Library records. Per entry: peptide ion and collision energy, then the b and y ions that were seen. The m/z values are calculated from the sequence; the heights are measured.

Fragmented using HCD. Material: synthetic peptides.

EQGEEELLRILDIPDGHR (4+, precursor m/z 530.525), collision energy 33
175.119 13 y1
185.103 3 y3++
258.108 6 b2
291.143 85 y5++
312.178 2 y2
347.685 8 y6++
369.199 47 y3
405.199 1 y7++
484.226 41 y4
542.767 1 b9++
581.279 100 y5
596.333 5 y10++
652.875 8 y11++
694.363 8 y6
709.417 9 y12++
713.365 1 b12++
773.939 8 y13++
809.390 7 y7
838.460 10 y14++
922.474 2 y8
1425.722 3 b12

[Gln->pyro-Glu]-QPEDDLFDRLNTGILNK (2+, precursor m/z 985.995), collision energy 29
147.113 49 y1
209.092 13 b2
261.156 100 y2
338.135 7 b3
374.240 91 y3
487.324 11 y4
514.814 9 y9++
544.345 25 y5
568.189 61 b5
645.393 14 y6
681.273 21 b6
702.404 57 y12++
714.326 26 b12++
742.836 11 b13++
759.917 63 y13++
799.378 14 b14++
817.431 10 y14++
1028.621 29 y9
1099.469 20 b9
1143.648 19 y10
1212.553 23 b10
1326.596 29 b11
1427.644 19 b12
1484.665 50 b13
1597.749 82 b14
1710.833 51 b15
1824.876 9 b16

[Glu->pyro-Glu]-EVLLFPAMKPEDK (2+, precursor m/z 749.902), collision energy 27
147.113 3 y1
262.140 6 y2
324.192 25 b3
437.276 61 b4
458.234 16 y8++
488.235 15 y4
531.768 20 y9++
584.344 12 b5
588.310 5 y10++
616.330 5 y5
644.852 3 y11++
747.371 3 y6
752.434 1 b7
818.408 4 y7
915.460 100 y8
1062.529 21 y9
1175.613 3 y10
1237.665 2 b11
1352.692 2 b12

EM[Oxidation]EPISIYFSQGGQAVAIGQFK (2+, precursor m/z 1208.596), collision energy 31
147.113 10 y1
277.085 40 b2
294.181 34 y2
406.128 35 b3
422.240 8 y3
479.261 100 y4
503.181 6 b4
592.345 42 y5
616.265 12 b5
663.382 99 y6
703.297 5 b6
762.451 24 y7
816.381 18 b7
833.488 28 y8
961.547 5 y9
979.444 9 b8
1006.036 8 y19++
1018.568 21 y10
1075.589 53 y11
1126.513 6 b9
1203.648 19 y12
1290.680 72 y13
1437.749 54 y14
1600.812 79 y15
1713.896 16 y16
1800.928 23 y17

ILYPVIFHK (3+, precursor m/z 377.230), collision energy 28
147.113 7 y1
216.124 1 y3++
227.175 22 b2
272.666 2 y4++
284.172 34 y2
370.726 100 y6++
390.239 12 b3
431.240 34 y3
452.258 15 y7++
487.292 7 b4
544.324 43 y4
586.360 2 b5
643.393 24 y5
740.445 54 y6
903.509 1 y7

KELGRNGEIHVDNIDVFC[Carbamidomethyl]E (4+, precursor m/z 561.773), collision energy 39
148.060 100 y1
258.145 7 b2
308.091 60 y2
371.229 6 b3
442.733 3 b8++
450.237 11 b12+++
455.159 5 y3
488.251 21 b13+++
564.288 25 b15+++
567.804 46 b10++
584.352 3 b5
617.339 34 b11++
674.852 32 b12++
731.873 44 b13++
788.416 11 b14++
845.929 69 b15++
884.458 16 b8
895.463 5 b16++
997.543 13 b9
1134.601 6 b10

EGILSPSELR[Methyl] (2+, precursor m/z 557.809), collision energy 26
187.071 15 b2
189.135 4 y1
300.155 31 b3
302.219 4 y2
308.177 11 y5++
351.693 6 y6++
408.235 2 y7++
413.239 5 b4
464.777 2 y8++
500.271 7 b5
518.293 2 y4
615.346 100 y5
702.378 80 y6
815.462 54 y7

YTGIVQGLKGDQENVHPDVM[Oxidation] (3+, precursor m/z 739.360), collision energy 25
166.053 12 y1
265.122 36 y2
322.140 15 b3
435.224 15 b4
477.201 27 y4
534.292 6 b5
614.260 7 y5
662.351 3 b6
692.812 5 y12++
695.354 3 b13++
713.329 3 y6
749.354 3 y13++
752.376 1 b14++
777.865 31 y14++
801.910 2 b15++
827.372 5 y7
841.894 32 y15++
870.439 5 b16++
891.428 87 y16++
947.970 10 y17++
956.414 4 y8
976.481 100 y18++
1026.013 7 b19++
1027.005 23 y19++
1084.473 2 y9
1132.600 1 b11
1256.521 4 y11

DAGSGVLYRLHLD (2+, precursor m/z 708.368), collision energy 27
187.071 83 b2
244.093 19 b3
247.129 16 y2
331.125 11 b4
384.188 27 y3
388.146 18 b5
460.235 16 b9++
487.215 23 b6
497.272 7 y4
514.798 7 y8++
543.309 8 y9++
585.307 100 b11++
586.825 16 y10++
600.299 20 b7
615.336 56 y11++
641.849 60 b12++
650.854 39 y12++
653.373 19 y5
816.436 40 y6
919.463 13 b9
929.520 60 y7
1028.589 11 y8
1032.547 24 b10
1085.610 25 y9
1169.606 17 b11
1172.642 6 y10
1229.664 11 y11

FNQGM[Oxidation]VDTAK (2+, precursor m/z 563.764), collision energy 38
147.113 59 y1
218.150 47 y2
262.119 87 b2
319.198 100 y3
340.668 2 y6++
369.179 6 y7++
390.177 10 b3
434.225 80 y4
447.199 2 b4
533.293 54 y5
594.234 2 b5
680.328 13 y6
737.350 57 y7
865.408 12 y8
979.451 6 y9